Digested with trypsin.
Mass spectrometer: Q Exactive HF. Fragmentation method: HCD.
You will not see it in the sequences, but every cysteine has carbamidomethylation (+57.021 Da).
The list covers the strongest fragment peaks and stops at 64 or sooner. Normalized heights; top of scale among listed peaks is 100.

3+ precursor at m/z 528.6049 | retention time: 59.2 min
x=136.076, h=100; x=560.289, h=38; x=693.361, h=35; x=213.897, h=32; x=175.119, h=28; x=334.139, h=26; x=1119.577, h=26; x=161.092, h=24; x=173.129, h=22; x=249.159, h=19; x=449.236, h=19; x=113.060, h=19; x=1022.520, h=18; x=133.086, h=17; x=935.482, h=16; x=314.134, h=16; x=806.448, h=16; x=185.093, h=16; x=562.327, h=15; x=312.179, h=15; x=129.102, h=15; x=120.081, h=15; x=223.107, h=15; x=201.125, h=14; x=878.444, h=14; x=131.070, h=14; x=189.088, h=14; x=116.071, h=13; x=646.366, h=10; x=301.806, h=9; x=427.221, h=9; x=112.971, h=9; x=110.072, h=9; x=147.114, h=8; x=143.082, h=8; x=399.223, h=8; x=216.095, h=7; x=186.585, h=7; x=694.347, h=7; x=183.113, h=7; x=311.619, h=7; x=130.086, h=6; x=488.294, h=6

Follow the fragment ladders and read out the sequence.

In neutral form, the 3+ precursor at m/z 528.6049 has a mass of 1582.793 Da.

Series: y; read from: C-terminus; start: water plus a proton (19.018):
y1 175.119: +156.101 = R
y2 312.179: +137.060 = H
y3 449.236: +137.057 = H
y4 562.327: +113.091 = L/I
y5 693.361: +131.034 = M
y6 806.448: +113.087 = L/I
y7 935.482: +129.034 = E
y8 1022.520: +87.038 = S
y9 1119.577: +97.057 = P
Remainder from the last y ion to MH+: 464.22 = a gap that this step does not resolve

Result: [gap 464.22]PSELMLHHR, incomplete where a mass is shown. Any L could be I.

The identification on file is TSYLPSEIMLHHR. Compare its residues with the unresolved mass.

Gap 464.22 -> TSYL (464.227)
Calculated mass 1582.793 Da; observed 1582.793 Da.

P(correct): 99%
Ions assigned:
- 136.076: imm. Y
- 560.289: y9 2+
- 693.361: y5
- 175.119: y1
- 334.139: b3-H2O
- 1119.577: y9
- 161.092: a2
- 449.236: y3
- 1022.520: y8
- 935.482: y7
- 314.134: internal-PSE
- 806.448: y6
- 185.093: internal-PS
- 562.327: y4
- 312.179: y2
- 189.088: b2
- 427.221: internal-LPSE
- 110.072: imm. H